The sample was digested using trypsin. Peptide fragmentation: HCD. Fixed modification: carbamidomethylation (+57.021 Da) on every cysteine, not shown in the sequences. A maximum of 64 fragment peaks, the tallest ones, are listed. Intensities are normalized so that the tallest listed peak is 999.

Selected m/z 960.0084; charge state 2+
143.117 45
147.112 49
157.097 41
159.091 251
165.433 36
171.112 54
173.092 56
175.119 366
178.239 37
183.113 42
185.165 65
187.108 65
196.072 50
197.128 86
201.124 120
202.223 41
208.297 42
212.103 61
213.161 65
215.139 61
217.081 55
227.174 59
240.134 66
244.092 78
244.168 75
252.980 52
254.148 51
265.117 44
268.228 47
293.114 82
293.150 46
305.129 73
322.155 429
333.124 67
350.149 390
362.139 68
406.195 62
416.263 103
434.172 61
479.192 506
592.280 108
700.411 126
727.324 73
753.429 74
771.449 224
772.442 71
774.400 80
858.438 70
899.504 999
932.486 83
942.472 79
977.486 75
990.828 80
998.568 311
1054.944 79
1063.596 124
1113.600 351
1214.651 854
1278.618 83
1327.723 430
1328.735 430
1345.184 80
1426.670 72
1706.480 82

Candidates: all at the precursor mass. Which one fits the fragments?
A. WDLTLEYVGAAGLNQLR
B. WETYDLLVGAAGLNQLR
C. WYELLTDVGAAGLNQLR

C, that is, WYELLTDVGAAGLNQLR. Matched b and y fragment ions: 6 for A, 6 for B and 12 for C.

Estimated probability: 0.99
Annotated peaks:
ion	m/z
y1	175.119
y3	416.263
y6	700.411
y7	771.449
y9	899.504
y10	998.568
y11	1113.600
y12	1214.651
y13	1327.723
b2	350.149
b3	479.192
b4	592.280
a2	322.155
internal-GL-CO	143.117
internal-VG	157.097
internal-GL	171.112
internal-LT-H2O	197.128
internal-LT	215.139
internal-TD	217.081
internal-LL	227.174
internal-YE-CO	265.117
internal-YE	293.114
internal-YEL	406.195
immonium W	159.091
y13 13C	1328.735